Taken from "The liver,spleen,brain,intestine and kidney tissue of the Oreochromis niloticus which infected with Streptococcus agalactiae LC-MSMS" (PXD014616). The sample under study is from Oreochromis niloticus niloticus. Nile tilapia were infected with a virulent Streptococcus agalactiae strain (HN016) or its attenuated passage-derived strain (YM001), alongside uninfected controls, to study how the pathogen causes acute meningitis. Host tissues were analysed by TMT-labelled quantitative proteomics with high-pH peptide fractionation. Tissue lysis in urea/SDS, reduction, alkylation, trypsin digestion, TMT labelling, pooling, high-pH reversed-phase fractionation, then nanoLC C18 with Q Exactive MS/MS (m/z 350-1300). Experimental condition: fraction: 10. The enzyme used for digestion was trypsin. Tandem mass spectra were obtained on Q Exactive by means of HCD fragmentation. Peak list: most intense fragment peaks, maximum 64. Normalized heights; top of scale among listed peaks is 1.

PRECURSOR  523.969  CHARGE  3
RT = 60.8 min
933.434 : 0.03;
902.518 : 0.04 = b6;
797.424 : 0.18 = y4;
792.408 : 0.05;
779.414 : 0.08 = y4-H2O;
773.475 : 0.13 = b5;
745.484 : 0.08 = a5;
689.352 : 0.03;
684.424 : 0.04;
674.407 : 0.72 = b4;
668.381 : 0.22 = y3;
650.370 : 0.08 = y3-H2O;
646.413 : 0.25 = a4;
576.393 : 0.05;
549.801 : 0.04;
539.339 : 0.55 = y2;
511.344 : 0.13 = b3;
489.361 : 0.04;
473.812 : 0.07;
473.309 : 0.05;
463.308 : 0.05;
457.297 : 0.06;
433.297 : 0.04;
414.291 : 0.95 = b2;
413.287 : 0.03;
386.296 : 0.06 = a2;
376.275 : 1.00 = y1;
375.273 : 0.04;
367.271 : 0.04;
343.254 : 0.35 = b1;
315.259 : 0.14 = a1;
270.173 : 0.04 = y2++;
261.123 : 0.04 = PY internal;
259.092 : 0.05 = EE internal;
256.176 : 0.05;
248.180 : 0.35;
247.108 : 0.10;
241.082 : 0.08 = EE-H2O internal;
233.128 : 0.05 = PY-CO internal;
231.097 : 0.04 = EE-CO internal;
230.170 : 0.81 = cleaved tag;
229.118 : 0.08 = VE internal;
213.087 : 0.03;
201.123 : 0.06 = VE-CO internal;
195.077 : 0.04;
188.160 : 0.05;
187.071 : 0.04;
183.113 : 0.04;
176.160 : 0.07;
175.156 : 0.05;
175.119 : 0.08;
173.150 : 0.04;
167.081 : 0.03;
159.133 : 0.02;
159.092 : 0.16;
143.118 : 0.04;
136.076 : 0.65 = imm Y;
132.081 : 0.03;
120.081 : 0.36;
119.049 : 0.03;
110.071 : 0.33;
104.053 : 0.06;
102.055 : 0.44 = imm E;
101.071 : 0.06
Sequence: [+229.1629]-LAPYVEEYK[+229.1629]
Match confidence: 99%
Alternative assignments: none
Modified residues: a TMT 6/10/11-plex tag on the N-terminus and a TMT 6/10/11-plex tag on K9
Monoisotopic mass: 1568.8856 Da
Explained intensity: 73%
Backbone bonds with an ion: 8 of 8
Measured neutral mass: 1568.885 Da